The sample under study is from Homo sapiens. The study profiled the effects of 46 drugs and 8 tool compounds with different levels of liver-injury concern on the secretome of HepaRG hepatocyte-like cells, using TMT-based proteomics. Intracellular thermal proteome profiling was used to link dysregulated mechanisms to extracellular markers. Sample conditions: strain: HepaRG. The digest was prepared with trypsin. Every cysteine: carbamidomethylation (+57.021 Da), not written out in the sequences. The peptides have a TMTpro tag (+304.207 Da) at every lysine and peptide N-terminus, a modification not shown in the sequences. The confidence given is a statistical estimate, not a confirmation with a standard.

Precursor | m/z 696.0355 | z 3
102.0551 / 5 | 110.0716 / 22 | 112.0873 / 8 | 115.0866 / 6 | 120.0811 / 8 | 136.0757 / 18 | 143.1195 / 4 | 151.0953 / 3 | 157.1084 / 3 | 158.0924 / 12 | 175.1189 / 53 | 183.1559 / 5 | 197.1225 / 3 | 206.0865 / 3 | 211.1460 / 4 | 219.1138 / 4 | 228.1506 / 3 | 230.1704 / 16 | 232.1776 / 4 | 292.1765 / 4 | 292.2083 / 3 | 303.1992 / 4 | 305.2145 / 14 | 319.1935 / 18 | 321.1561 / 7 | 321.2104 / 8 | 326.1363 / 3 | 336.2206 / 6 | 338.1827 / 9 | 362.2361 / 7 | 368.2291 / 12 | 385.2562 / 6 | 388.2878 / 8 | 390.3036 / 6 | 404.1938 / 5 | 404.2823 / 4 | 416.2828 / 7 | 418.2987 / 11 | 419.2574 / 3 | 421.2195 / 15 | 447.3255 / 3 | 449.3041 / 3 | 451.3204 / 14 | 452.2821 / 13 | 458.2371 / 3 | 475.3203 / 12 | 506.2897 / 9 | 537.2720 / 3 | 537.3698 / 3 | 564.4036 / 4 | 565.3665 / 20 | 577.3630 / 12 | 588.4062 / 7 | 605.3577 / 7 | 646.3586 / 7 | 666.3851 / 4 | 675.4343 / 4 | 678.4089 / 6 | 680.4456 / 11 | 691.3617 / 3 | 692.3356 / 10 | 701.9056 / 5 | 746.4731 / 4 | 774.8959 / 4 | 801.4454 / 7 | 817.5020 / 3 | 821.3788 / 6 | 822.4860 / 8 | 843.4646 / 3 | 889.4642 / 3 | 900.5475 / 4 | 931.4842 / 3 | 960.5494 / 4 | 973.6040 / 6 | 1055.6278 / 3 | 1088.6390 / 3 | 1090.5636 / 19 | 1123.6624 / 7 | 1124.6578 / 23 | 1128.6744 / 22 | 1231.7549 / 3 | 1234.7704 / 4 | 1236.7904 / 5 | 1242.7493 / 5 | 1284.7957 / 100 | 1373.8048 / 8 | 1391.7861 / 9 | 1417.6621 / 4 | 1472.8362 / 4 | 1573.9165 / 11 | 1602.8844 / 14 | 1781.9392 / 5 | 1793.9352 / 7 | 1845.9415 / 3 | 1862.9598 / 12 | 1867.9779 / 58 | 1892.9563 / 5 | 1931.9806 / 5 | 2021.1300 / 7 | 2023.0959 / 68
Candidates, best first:
#1 GIISAADRLEAAEM(+15.99)YR [99%]
Modified residues: oxidation on M14
Share of listed intensity explained: 24%
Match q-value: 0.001
From protein: Uridine 5'-monophosphate synthase (UMPS, P11172)
Residues: 452-467
Organism: Homo sapiens
Annotation: Imm-E at 102.0551, Imm-R-NH3 at 112.0873, Imm-Y at 136.0757, y1-H2O+ at 157.1084, y1-NH3+ at 158.0924, y1+ at 175.1189, cleaved tag at 305.2145, y2-NH3+ at 321.1561, y2+ at 338.1827, b1+ at 362.2361, y3-CH4SO+ at 421.2195, a2+ at 447.3255, b2+ at 475.3203, b3+ at 588.4062, b4+ at 675.4343, y6-CH4SO+ at 692.3356, b5+ at 746.4731, b13++ at 801.4454, y7-CH4SO+ at 821.3788, b8+ at 1088.6390, y9-CH4SO+ at 1090.5636, b12+ at 1472.8362